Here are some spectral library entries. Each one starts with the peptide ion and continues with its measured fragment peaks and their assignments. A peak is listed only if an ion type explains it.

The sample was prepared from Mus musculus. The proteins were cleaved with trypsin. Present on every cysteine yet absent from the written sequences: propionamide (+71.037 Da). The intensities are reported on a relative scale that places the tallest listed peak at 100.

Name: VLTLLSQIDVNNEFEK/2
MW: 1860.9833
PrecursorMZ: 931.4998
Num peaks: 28
147.112 17 y_1
185.165 53 a_2
187.144 28 internal-LT-CO
213.160 67 b_2
215.139 49 internal-LT
216.099 11 internal-SQ
227.176 14 internal-LL
296.196 83 b_3-H2O
310.212 31 internal-LTL-H2O
314.207 100 b_3
328.223 41 internal-LTL
399.297 19 a_4
409.280 66 b_4-H2O
423.225 20 y_3
427.291 49 b_4
441.307 25 internal-LTLL
522.370 19 b_5-H2O
540.371 17 b_5
552.261 12 y_4
737.438 17 b_7-H2O
780.352 43 y_6
879.411 21 y_7
994.447 73 y_8
1107.524 55 y_9
1218.555 28 y_10-NH3
1235.580 21 y_10
1322.612 80 y_11
1435.689 32 y_12
Match confidence: 99%

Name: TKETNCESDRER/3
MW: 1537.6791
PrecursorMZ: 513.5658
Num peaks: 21
112.087 3 immonium R-NH3
175.119 19 y_1
212.138 6 b_2-H2O
213.123 4 b_2-NH3
230.150 13 b_2
230.635 5 y_3++
304.161 4 y_2
331.662 4 y_5++
359.192 6 b_3
460.261 10 y_3
474.206 5 y_7-H2O++
479.884 5 y_11+++
483.207 4 y_7++
582.240 4 y_9-NH3++
590.753 33 y_9++
645.290 7 y_5-NH3
646.273 22 y_10-H2O++
646.766 12 y_10-NH3++
655.273 100 y_10++
719.326 4 y_11++
774.337 5 y_6-NH3
Match confidence: 99%